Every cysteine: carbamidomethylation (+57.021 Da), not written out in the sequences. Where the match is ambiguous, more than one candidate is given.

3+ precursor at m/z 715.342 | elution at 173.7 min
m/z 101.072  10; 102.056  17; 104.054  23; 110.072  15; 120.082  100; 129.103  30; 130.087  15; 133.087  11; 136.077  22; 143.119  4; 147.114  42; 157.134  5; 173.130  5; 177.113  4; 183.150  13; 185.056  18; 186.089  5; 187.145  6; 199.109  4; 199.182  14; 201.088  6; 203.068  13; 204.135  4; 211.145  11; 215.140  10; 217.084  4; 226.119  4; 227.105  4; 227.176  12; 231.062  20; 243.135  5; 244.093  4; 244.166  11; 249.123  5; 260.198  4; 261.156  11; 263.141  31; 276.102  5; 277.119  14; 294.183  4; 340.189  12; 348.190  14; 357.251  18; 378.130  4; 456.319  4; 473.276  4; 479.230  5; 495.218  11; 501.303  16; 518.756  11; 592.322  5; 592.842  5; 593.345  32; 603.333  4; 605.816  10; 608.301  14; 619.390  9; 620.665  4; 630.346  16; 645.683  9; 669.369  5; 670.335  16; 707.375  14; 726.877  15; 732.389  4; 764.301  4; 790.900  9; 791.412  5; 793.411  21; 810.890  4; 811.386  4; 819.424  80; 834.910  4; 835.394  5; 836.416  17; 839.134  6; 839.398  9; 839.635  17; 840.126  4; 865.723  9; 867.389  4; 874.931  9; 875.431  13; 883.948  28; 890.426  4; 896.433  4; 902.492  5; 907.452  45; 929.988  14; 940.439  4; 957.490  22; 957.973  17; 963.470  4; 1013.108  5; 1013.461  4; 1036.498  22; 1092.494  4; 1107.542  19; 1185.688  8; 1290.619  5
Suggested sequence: DDFEGQLESDRFLLMSGGK (0.99)
Modified residues: none | Monoisotopic mass: 2142.9892 Da | Intensity explained: 42% | Protein match: Reelin (RELN, P78509) | Location: 2171-2189 | Organism: Homo sapiens
Ion assignments:
  147.114 y1
  204.135 y2
  261.156 y3
  348.190 y4
  479.230 y5
  592.322 y6
  605.816 y11^2+
  670.335 y12^2+
  726.877 y13^2+
  790.900 y14^2+
  819.424 y15^2+
  883.948 y16^2+
  957.490 y17^2+
  231.062 b2
  378.130 b3
  129.103 y1-18
  130.087 y1-17
  874.931 y16-18^2+
  875.431 y16-17^2+
  203.068 a2
  276.102 int(MSG)
  101.072 Imm-Q
  102.056 Imm-E
  104.054 Imm-M
  120.082 Imm-F

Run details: The sample material stems from Homo sapiens. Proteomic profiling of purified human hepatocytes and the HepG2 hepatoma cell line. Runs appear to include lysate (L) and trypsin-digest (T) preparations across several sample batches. Sample details: method: Q Exactive, LC-MS/MS. Digestion protease: trypsin. The fragmentation method was HCD.